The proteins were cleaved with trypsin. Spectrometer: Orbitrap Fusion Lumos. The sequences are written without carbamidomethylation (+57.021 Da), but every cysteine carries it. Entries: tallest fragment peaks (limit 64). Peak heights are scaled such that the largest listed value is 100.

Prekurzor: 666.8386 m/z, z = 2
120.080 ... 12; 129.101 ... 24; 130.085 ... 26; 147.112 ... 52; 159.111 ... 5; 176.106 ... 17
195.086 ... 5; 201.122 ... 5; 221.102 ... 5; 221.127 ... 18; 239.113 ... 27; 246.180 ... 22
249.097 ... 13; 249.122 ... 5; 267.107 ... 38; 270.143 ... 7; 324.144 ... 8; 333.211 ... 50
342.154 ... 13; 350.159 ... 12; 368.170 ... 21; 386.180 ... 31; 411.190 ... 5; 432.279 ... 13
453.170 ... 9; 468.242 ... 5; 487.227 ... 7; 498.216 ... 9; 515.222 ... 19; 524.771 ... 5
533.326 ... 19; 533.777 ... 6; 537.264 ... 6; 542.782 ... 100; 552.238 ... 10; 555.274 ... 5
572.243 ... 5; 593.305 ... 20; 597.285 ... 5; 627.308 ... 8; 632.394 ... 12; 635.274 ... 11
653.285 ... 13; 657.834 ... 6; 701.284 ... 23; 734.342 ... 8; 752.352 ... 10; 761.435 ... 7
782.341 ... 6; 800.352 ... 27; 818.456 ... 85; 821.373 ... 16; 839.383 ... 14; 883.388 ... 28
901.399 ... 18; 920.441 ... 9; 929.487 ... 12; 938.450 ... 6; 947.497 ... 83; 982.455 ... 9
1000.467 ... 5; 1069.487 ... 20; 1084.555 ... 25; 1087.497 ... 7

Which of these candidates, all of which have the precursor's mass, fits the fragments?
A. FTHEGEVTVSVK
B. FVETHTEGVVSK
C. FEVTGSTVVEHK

Answer: A
b and y ions that find a matching peak: 21 for A, 6 for B and 2 for C.

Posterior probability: 0.99
Ion assignments:
120.080  imm(F)
129.101  y1-H2O
130.085  y1-NH3
147.112  y1
201.122  int. VT
221.102  int. TH-H2O
221.127  a2
239.113  int. TH
246.180  y2
249.097  int. HE-H2O
249.122  b2
267.107  int. HE
333.211  y3
368.170  b3-H2O
386.180  b3
432.279  y4
453.170  int. HEGE
487.227  a4
515.222  b4
533.326  y5
533.777  y10-H2O 2+
542.782  y10 2+
572.243  b5
593.305  y11 2+
632.394  y6
657.834  precursor-H2O 2+
701.284  b6
761.435  y7
782.341  b7-H2O
800.352  b7
818.456  y8
883.388  b8-H2O
901.399  b8
929.487  y9-H2O
947.497  y9
982.455  b9-H2O
1000.467  b9
1069.487  b10-H2O
1084.555  y10
1087.497  b10